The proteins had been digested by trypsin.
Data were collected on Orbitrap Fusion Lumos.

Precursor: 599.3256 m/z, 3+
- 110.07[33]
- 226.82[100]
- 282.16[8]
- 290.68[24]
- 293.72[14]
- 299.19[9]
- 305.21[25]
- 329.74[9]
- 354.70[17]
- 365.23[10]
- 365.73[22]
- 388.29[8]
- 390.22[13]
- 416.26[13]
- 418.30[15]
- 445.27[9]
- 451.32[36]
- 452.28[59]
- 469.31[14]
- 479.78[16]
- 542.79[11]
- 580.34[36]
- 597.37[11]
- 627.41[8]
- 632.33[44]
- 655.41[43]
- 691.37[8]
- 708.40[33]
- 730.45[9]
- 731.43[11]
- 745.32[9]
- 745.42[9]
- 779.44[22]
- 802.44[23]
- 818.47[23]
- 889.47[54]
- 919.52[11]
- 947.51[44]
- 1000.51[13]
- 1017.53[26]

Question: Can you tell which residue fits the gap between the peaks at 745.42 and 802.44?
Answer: Here the gap is 57.02, a match for glycine (G) with its residue mass of 57.02.

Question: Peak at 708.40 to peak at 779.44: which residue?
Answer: The interval measures 71.04 and matches alanine (A), residue mass 71.04.

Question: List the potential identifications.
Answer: (+304.21)-FQQAQSGLSQ(+0.98)ALGR
Probability correct: 98%

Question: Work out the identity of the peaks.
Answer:
y4	416.26
y6	632.33
y7	745.42
y8	802.44
y9	889.47
y10	1017.53
b1	452.28
b2	580.34
b3	708.40
b4	779.44
y10-NH3	1000.51
b3-NH3	691.37
tag ion	305.21